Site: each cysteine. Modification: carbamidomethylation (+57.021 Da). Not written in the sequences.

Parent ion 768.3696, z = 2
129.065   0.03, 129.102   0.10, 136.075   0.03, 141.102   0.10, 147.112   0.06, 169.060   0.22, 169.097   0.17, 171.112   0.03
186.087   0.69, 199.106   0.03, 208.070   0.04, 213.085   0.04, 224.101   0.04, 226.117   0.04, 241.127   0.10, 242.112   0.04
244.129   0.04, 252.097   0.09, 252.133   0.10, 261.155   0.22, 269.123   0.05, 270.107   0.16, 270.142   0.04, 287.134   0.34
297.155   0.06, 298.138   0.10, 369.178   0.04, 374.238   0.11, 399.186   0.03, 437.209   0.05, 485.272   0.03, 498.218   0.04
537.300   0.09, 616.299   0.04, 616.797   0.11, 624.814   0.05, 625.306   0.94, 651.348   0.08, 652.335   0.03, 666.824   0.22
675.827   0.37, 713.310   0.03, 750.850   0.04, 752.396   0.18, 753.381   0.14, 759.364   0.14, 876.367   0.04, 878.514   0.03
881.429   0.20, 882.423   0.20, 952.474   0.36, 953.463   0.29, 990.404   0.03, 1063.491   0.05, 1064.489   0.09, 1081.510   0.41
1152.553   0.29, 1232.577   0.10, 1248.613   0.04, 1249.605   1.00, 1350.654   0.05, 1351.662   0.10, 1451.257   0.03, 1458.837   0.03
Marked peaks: 129.10 = y1-H2O+; 136.08 = imm. Y; 141.10 = internal PA-CO; 147.11 = y1+; 169.06 = b2-NH3+; 169.10 = internal PA; 171.11 = internal TP-CO; 186.09 = b2+; 199.11 = internal TP; 244.13 = y2-NH3+; 261.16 = y2+; 269.12 = b3-H2O+; 270.11 = b3-NH3+; 287.13 = b3+; 298.14 = internal PAQ(deam); 369.18 = internal PAQ(deam)A; 374.24 = y3+; 399.19 = internal TPAQ(deam); 437.21 = b5-H2O+; 498.22 = internal PAQ(deam)AE; 537.30 = y4+; 616.30 = y11-H2O++; 616.80 = y11-NH3++; 625.31 = y11++; 651.35 = y5+; 666.82 = y12-H2O++; 675.83 = y12++; 752.40 = y6+; 759.36 = prec-H2O++; 881.43 = y7+; 952.47 = y8+; 1063.49 = y9-H2O+; 1064.49 = y9-NH3+; 1081.51 = y9+; 1152.55 = y10+; 1232.58 = y11-NH3+; 1249.61 = y11+; 1350.65 = y12+
Leading candidate: GQTPAQ(deam)AETNYLNK
Estimated probability: 80%
Next best: GQTPAQAETN(deam)YLNK (15%)
Species: Homo sapiens; Neutral mass: 1534.725 Da

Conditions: The biological source of the sample is Homo sapiens. Digested with trypsin. Which fragmentation method? HCD.